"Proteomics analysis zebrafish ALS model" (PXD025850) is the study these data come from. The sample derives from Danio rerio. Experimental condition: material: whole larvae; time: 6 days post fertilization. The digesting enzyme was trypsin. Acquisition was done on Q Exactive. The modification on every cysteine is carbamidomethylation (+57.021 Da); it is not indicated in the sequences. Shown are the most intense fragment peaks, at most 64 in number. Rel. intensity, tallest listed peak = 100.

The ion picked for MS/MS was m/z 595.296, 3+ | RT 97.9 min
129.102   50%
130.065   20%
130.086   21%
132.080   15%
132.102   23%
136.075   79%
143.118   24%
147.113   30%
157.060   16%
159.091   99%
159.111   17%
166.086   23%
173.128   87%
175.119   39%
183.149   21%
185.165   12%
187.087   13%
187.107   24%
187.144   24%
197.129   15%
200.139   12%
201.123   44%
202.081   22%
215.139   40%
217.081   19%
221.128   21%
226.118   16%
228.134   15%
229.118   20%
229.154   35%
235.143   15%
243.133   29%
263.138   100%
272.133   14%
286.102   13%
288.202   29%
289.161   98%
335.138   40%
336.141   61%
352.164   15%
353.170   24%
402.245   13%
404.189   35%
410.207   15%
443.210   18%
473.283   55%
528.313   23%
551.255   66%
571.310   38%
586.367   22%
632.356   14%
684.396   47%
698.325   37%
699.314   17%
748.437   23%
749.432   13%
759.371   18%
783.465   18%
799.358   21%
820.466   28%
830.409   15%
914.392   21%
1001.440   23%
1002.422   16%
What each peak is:
- 175.119: y1 +R
- 289.161: y2 +N
- 404.189: y3 +D
- 551.255: y4 +F
- 698.325: y5 +F
- 799.358: y6 +T
- 914.392: y7 +D
- 1001.440: y8 +S
- 571.310: b5
- 684.396: b6 +I
- 783.465: b7 +V
- 272.133: y2-NH3
- 443.210: internal LVDD
Match: KLVDDIVSDTFFDNR (0.90)
Mods: none; Elemental formula: C79H122N20O27; Theoretical neutral mass: 1782.8788 Da; Bonds covered: 10 of 14; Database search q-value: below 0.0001; Order not shown by the fragments: K1-D5